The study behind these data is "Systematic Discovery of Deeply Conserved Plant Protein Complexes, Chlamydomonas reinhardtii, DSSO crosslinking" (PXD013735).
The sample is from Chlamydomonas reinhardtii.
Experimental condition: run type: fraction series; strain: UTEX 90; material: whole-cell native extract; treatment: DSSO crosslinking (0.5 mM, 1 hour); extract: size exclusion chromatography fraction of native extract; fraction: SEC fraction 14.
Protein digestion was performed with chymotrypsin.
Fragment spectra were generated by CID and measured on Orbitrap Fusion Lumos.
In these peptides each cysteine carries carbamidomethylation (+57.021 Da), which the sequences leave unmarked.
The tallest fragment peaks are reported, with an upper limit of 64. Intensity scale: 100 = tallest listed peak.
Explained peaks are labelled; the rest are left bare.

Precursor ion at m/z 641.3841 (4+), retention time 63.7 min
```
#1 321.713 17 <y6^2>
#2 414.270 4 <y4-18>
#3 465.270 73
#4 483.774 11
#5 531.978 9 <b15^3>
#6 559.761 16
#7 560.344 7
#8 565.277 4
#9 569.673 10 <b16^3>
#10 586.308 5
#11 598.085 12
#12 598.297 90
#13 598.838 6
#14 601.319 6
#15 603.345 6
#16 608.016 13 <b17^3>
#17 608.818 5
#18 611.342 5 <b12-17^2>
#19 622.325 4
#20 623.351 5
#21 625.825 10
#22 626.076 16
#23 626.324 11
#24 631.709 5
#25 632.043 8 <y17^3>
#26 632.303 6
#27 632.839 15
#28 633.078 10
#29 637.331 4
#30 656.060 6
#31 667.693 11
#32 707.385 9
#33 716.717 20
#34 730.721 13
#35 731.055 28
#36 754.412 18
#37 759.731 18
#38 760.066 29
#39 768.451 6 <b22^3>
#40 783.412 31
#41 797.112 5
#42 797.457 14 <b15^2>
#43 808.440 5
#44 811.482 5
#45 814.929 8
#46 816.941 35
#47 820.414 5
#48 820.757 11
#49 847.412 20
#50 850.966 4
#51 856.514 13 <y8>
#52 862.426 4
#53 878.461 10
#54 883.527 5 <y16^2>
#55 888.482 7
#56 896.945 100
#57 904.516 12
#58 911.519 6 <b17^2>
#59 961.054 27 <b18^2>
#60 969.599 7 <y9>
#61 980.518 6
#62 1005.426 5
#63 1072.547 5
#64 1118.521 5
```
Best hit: IAVKGEAKPTDKEIIIDVPLATKL
Chance of being right: 0.90
Formula: C117H204N28O35 | Theoretical neutral mass: 2561.5044 Da | Explained intensity: 16% | Bond coverage: 7 of 23 | Source protein: Photosystem I reaction center subunit III, chloroplastic (PSAF, P12356) | Protein positions: 172-195 | Neutral mass: 2561.507 Da | Residues the ladder does not order: I1-A7, P9-I15, P19-T22, K23-L24